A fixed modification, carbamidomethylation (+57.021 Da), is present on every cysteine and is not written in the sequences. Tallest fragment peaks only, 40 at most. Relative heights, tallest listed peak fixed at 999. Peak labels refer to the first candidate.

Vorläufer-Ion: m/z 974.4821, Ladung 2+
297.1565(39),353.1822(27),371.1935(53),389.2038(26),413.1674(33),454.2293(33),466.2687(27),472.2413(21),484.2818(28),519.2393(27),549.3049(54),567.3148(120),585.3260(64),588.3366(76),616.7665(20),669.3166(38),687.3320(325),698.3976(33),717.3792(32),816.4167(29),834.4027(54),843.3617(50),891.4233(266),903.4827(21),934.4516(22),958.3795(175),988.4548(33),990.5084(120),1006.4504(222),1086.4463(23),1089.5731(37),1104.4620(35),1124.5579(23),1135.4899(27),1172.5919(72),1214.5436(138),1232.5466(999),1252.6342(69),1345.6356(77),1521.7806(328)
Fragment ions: 371.19 [b4-H2O] | 389.20 [b4] | 413.17 [int PAED] | 484.28 [b5-H2O] | 519.24 [y4] | 585.33 [b6-H2O] | 669.32 [y6-H2O] | 687.33 [y6] | 834.40 [y7] | 891.42 [y8] | 1006.45 [y9] | 1135.49 [y10] | 1214.54 [y11-H2O] | 1232.55 [y11] | 1345.64 [y12]
Leading candidate: SSLTLTIPEN(+0.98)GFPAEDQK - 0.99
Precursor mass error: +1.2 ppm | Bonds covered: 9 of 17 | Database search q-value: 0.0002 | Precursor neutral mass: 1946.950 Da | Order taken from the database: S1-T4, L5-T6, P13-A14, E15-K18

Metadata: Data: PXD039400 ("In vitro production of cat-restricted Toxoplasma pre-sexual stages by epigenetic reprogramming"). Organisms in this study: Homo sapiens and Toxoplasma gondii RH. Sample details: strain: RH AP2XII-1 mAID / AP2XI-2 mAID; material: infected human foreskin fibroblast cells; genotype: AP2XII-1 and AP2XI-2 conditional double knockdown (auxin-inducible degron); treatment: indole-3-acetic acid (AP2 depletion); time: 48 h; medium: DMEM with 10% fetal bovine serum. Protein cleavage by trypsin. MS instrument: Q Exactive HF.